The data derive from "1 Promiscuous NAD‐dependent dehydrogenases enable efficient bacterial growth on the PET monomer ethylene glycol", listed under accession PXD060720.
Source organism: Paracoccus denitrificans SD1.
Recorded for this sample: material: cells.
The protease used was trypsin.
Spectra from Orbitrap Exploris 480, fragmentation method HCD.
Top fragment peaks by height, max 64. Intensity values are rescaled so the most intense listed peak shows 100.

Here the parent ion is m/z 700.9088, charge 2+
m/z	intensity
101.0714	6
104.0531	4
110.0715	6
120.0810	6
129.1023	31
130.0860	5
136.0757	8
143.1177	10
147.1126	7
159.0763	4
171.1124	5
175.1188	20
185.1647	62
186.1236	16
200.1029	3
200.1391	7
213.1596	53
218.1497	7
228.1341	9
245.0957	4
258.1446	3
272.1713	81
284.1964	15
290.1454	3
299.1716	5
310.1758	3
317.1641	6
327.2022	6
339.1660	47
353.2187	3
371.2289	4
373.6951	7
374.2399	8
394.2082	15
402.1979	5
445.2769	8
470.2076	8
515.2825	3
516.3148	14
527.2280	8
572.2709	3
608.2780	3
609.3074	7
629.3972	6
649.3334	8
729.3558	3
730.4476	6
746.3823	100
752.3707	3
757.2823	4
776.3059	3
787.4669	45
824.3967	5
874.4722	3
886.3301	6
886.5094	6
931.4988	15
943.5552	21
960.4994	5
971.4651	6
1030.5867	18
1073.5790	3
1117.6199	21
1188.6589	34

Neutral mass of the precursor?
1399.803 Da, which is the difference m/z − 1.00728 multiplied by 2.

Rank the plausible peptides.
LVASSGVGTIAAGVAK
Match confidence: 99%
Close rivals: n/a

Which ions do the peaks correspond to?
y1-H2O+ at 129.1023 | y1-NH3+ at 130.0860 | y1+ at 147.1126 | a2+ at 185.1647 | AAG internal at 200.1029 | y2-H2O+ at 200.1391 | b2+ at 213.1596 | y2+ at 218.1497 | AGV internal at 228.1341 | VAS internal at 258.1446 | b3+ at 284.1964 | AAGV internal at 299.1716 | b4-H2O+ at 353.2187 | b4+ at 371.2289 | y4+ at 374.2399 | y5+ at 445.2769 | b6+ at 515.2825 | y6+ at 516.3148 | y7+ at 629.3972 | y8+ at 730.4476 | y9+ at 787.4669 | y11+ at 943.5552 | y12+ at 1030.5867 | y13+ at 1117.6199 | y14+ at 1188.6589

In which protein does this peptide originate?
Glutamate synthase [NADPH] large chain (Pden_0488, A1AZA6), residues 1033 to 1048.

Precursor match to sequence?
Calculation gives m/z 700.9090, hence an error of -0.3 ppm.

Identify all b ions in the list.
b2, b3, b4 and b6.